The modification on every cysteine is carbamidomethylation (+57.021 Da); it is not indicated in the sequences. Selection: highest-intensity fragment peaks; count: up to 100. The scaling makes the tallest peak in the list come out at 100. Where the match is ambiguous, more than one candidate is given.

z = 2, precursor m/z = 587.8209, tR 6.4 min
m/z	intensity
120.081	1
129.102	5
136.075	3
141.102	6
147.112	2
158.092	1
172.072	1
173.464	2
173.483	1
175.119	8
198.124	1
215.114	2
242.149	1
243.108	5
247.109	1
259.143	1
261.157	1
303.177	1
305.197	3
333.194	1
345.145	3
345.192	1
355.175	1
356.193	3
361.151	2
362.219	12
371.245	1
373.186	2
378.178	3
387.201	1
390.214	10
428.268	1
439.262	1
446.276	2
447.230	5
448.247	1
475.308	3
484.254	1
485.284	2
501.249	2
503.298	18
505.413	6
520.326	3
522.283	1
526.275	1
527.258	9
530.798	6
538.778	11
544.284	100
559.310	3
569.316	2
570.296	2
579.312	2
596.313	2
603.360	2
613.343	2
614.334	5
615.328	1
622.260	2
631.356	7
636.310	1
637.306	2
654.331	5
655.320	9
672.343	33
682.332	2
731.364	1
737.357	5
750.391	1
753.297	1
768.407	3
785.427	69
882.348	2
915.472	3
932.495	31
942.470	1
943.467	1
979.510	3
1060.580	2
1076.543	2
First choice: K[GG]FLQPGSQR
P(correct): 99%
Lower-ranked matches: n/a
Elemental formula: C51H83N17O15 | Error: +1.5 ppm | Share of listed intensity explained: 74% | Backbone bonds with an ion: 8 of 8 | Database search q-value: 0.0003
Marked peaks: 175.12 y1, 303.18 y2, 447.23 y4, 544.28 y5, 672.34 y6, 932.50 y8, 390.21 b2, 503.30 b3, 631.36 b4, 785.43 b6, 158.09 y1-NH3, 215.11 y4-H2O^2, 526.28 y5-H2O, 527.26 y5-NH3, 654.33 y6-H2O, 655.32 y6-NH3, 915.47 y8-NH3, 373.19 b2-NH3, 485.28 b3-H2O, 613.34 b4-H2O, 614.33 b4-NH3, 356.19 b5-NH3^2, 768.41 b6-NH3, 362.22 a2, 603.36 a4, 579.31 prec-NH3^2, 242.15 int(LQ), 120.08 imm. F

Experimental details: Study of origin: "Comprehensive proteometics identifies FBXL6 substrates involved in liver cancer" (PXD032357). In terms of species, the sample is from Mus musculus. Recorded for this sample: material: liver tissue; health: normal tissue. The protease here was trypsin. Data were collected with HCD fragmentation on Orbitrap Fusion.